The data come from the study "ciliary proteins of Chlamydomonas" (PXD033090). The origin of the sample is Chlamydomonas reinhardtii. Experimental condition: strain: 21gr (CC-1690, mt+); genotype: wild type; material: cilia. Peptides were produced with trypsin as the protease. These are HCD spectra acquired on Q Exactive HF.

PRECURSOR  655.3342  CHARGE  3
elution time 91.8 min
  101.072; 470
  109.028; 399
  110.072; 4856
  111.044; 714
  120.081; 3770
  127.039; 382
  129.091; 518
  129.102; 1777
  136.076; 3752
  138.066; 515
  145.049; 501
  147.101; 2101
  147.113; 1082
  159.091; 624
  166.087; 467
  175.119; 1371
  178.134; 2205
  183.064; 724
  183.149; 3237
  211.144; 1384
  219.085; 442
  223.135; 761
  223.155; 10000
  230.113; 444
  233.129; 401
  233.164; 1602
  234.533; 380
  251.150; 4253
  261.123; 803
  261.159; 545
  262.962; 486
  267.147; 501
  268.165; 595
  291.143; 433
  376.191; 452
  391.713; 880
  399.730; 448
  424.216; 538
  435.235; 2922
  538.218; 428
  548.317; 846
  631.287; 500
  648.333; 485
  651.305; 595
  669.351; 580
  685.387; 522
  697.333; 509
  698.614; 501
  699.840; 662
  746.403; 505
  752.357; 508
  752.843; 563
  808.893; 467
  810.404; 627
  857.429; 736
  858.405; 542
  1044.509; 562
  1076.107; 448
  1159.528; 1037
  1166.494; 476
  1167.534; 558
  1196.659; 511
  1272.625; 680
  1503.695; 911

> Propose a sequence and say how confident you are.
HIPLGSSLDTEEHLPYR
Match probability: 99%

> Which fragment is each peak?
110.07: imm. H, 136.08: imm. Y, 175.12: y_1, 183.15: int. IP-CO, 211.14: int. IP, 223.16: a_2, 233.13: int. PY-CO, 251.15: b_2, 261.12: int. PY, 268.17: int. PLG, 435.24: y_3, 548.32: y_4, 685.39: y_5, 699.84: b_13-H2O 2+, 752.36: y_13 2+, 808.89: y_14 2+, 857.43: y_15 2+, 1044.51: y_8, 1159.53: y_9, 1272.63: y_10, 1503.70: y_13

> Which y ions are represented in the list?
y1, y3, y4, y5, y8, y9, y10, y13, y14 and y15.

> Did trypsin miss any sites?
No site was missed.

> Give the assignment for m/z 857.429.
The annotation at m/z 857.429 is y_15 2+, which stands for the last 15 residues (PLGSSLDTEEHLPYR), charge 2+.

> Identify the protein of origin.
Phospholipid-transporting ATPase (CHLRE_12g536050v5, A0A2K3D566), residues 19 to 35.